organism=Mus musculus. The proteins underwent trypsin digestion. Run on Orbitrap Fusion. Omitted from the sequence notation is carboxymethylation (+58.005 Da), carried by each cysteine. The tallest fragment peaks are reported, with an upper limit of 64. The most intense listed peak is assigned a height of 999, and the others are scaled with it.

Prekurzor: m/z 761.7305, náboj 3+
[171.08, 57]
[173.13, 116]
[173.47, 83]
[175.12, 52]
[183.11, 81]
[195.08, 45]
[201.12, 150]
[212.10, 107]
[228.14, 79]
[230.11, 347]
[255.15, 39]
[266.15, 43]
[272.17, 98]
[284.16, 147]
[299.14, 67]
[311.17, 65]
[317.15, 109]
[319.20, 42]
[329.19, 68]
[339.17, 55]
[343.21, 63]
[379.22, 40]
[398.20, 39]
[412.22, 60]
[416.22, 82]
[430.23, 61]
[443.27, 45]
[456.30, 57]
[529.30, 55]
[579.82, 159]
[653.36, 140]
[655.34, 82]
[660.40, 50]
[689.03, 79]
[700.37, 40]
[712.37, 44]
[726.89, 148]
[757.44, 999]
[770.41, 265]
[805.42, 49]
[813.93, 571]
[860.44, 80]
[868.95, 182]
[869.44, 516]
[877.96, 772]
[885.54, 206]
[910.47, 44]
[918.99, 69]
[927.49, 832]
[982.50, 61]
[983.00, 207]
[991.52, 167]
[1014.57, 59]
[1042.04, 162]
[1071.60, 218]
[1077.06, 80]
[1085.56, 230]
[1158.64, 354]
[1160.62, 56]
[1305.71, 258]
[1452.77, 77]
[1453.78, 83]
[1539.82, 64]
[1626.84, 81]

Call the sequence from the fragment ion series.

The precursor appears at m/z 761.7305 with charge 3+; its neutral mass is 2282.170 Da.

Reading the y ions from the C-terminus, with water plus a proton (19.018) as the start:
y1 175.12: +156.10 = R
y2 272.17: +97.05 = P
y3 343.21: +71.04 = A
y4 456.30: +113.09 = L/I
y(n) 757.44: +301.14 = a stretch that the mass alone does not identify
y(n) 885.54: +128.10 = K
y(n) 1014.57: +129.03 = E
y(n) 1071.60: +57.03 = G
y(n) 1158.64: +87.04 = S
y(n) 1305.71: +147.07 = F
y(n) 1452.77: +147.06 = F
y(n) 1539.82: +87.05 = S
y(n) 1626.84: +87.02 = S
Spacing between the final y ion and MH+: 656.34 = a stretch that the mass alone does not identify

b ladder (N-terminus first), start = proton (1.007):
b2 201.12: +200.11 = a gap that fits L/I + S, or T + V (order open)
b4 430.23: +229.11 = a gap that fits Q + T (order open)
b5 529.30: +99.07 = V

Between the cleavages of b 529.30 and y 1626.84, by the precursor mass: 128.04 = Q

Partial sequence: [gap 200.11][gap 229.11]VQSSFFSGEK[gap 301.14]LAPR. L stands for leucine or isoleucine, which have the same mass.

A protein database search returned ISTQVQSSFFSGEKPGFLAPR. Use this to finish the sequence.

IS weighs 200.116, for the gap of 200.11.
TQ weighs 229.106, for the gap of 229.11.
PGF weighs 301.143, for the gap of 301.14.
The whole peptide comes to 2282.170 Da, against 2282.170 measured.

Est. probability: 99%
Labelled peaks: 175.12 is y1, 272.17 is y2, 343.21 is y3, 456.30 is y4, 757.44 is y7, 379.22 is y7^2, 885.54 is y8, 443.27 is y8^2, 1014.57 is y9, 1071.60 is y10, 1158.64 is y11, 579.82 is y11^2, 1305.71 is y12, 653.36 is y12^2, 1452.77 is y13, 726.89 is y13^2, 1539.82 is y14, 770.41 is y14^2, 1626.84 is y15, 813.93 is y15^2, 877.96 is y16^2, 927.49 is y17^2, 991.52 is y18^2, 1042.04 is y19^2, 1085.56 is y20^2, 201.12 is b2, 430.23 is b4, 529.30 is b5, 255.15 is y2-NH3, 868.95 is y16-H2O^2, 869.44 is y16-NH3^2, 983.00 is y18-NH3^2, 183.11 is b2-H2O, 284.16 is b3-H2O, 412.22 is b4-H2O, 173.13 is a2, 212.10 is internal-TQ-H2O, 228.14 is internal-QV, 230.11 is internal-TQ, 299.14 is internal-STQ-H2O, 311.17 is internal-TQV-H2O, 317.15 is internal-STQ, 329.19 is internal-TQV, 416.22 is internal-STQV, 1453.78 is y13 isotope